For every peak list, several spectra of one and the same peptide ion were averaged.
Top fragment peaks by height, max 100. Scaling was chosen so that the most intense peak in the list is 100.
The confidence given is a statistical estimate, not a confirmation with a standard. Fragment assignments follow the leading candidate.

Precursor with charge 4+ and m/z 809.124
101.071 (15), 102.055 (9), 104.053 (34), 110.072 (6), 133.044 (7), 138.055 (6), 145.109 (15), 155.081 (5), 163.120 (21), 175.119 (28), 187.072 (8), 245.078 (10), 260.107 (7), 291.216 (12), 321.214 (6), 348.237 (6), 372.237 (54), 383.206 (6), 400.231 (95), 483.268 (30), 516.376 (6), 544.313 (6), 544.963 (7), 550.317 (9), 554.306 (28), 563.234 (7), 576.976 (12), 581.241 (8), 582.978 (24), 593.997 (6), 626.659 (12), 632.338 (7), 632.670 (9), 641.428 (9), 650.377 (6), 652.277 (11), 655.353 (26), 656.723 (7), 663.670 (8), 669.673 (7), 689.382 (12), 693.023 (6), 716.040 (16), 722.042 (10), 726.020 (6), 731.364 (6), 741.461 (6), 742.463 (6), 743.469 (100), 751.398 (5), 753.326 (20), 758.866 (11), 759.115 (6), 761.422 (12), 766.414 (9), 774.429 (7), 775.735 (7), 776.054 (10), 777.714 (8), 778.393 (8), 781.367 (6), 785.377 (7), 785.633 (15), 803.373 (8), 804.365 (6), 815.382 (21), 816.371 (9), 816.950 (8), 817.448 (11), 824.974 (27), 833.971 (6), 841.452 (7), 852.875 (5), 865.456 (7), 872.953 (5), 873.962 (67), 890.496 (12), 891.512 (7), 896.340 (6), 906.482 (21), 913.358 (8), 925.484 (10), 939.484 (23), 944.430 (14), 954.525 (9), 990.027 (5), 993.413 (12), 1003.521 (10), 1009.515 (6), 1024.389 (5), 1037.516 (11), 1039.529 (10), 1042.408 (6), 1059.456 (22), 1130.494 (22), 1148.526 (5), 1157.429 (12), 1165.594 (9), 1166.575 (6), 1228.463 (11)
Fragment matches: 175.119: y1+; 400.231: y3+; 581.241: y4+; 652.277: y5+; 753.326: y6+; 913.358: y7+; 1042.408: y8+; 1157.429: y9+; 1228.463: y10+; 516.376: b2+; 841.452: b5+; 766.414: b12++; 816.950: b13++; 544.963: b13+++; 873.962: b14++; 582.978: b14+++; 939.484: b15++; 626.659: b15+++; 1003.521: b16++; 693.023: b17+++; 731.364: b18+++; 383.206: y3-NH3+; 483.268: y4-H3PO4+; 563.234: y4-H2O+; 554.306: y5-H3PO4+; 655.353: y6-H3PO4+; 815.382: y7-H3PO4+; 896.340: y7-NH3+; 944.430: y8-H3PO4+; 1024.389: y8-H2O+; 1059.456: y9-H3PO4+; 1130.494: y10-H3PO4+; 743.469: b5-H3PO4+; 372.237: b5-H3PO4++; 824.974: b14-H3PO4++; 865.456: b14-NH3++; 890.496: b15-H3PO4++; 954.525: b16-H3PO4++; 990.027: b17-H3PO4++; 155.081: internal PG; 187.072: internal AD; 245.078: internal DE; 260.107: internal MQ; 101.071: immonium Q; 102.055: immonium E; 104.053: immonium M; 133.044: immonium C(cam); 145.109: whole tag; 817.448: b13++ 13C
Sequence: [iTRAQ4plex]-VK[iTRAQ4plex]SGT[Phospho]PPRPGSVTNMQADEC[Carbamidomethyl]TAT[Phospho]PQR
Confidence: moderate
Competing matches: [iTRAQ4plex]-VK[iTRAQ4plex]S[Phospho]GTPPRPGSVTNMQADEC[Carbamidomethyl]TAT[Phospho]PQR [very weak]
The peaks do not settle the modification site.
Taxon: Mus musculus

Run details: Sample: Mus musculus. The fragments were produced by HCD.